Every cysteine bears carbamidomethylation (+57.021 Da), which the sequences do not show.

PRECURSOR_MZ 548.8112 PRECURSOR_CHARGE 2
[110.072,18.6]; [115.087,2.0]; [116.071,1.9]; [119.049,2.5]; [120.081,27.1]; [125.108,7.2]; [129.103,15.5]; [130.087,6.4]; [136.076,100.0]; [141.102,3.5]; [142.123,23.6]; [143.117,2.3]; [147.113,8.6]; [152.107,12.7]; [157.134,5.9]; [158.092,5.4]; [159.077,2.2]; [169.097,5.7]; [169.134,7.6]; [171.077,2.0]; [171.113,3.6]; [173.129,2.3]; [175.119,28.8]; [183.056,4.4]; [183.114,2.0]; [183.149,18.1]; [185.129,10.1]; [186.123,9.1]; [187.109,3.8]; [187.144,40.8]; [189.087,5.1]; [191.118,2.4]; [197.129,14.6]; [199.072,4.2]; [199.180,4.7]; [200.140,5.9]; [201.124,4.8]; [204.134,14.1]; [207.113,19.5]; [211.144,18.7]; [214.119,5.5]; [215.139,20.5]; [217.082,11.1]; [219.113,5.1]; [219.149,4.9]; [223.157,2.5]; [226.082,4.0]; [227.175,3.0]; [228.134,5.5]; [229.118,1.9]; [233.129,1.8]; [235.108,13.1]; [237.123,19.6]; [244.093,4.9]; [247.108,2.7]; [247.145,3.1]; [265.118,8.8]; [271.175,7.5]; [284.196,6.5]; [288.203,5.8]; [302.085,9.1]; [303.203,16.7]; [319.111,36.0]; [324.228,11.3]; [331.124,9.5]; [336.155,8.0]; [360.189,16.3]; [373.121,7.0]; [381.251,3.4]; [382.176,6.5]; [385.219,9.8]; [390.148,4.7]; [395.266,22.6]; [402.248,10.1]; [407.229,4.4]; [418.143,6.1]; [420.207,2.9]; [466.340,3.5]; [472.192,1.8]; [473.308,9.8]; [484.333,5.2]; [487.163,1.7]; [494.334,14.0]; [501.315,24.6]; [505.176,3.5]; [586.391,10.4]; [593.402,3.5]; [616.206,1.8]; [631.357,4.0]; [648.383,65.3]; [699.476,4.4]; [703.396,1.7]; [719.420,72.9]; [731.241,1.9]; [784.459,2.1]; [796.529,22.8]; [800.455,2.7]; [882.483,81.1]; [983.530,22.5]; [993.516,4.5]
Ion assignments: {"y1": 175.119, "y2": 288.203, "y3": 402.248, "y4": 501.315, "y5": 648.383, "y6": 719.420, "y7": 882.483, "y8": 983.530, "b2": 215.139, "y1-NH3": 158.092, "y2-NH3": 271.175, "y3-NH3": 385.219, "y5-NH3": 631.357, "b2-H2O": 197.129, "b3-H2O": 360.189, "a2": 187.144, "internal VN-CO": 186.123, "internal AF-CO": 191.118, "internal NL-CO": 200.140, "internal YA-CO": 207.113, "internal VN": 214.119, "internal AF": 219.113, "internal FV-CO": 219.149, "internal NL": 228.134, "internal YA": 235.108, "internal TY-CO": 237.123, "internal TY-H2O": 247.108, "internal FV": 247.145, "internal TY": 265.118, "internal TYA": 336.155, "internal YAF": 382.176, "imm F": 120.081, "imm Y": 136.076}
Match: LTYAFVNLR (confidence 99%)
Modified residues: none
Monoisotopic mass: 1095.6077 Da
Mass error: +0.2 ppm
Explained intensity: 58%
Bonds covered: 8 of 8
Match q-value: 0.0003

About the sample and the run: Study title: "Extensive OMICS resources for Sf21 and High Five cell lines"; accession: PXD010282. Species listed for the study: Spodoptera frugiperda and Trichoplusia ni. Recorded for this sample: strain: Sf21; material: cells; extract: tryptic peptides, high pH reversed-phase prefractionated; method: MaxQuant Andromeda peak list, HCD FTMS. The sample was digested using trypsin. The software merged each recognised isotope cluster into one peak at charge 1.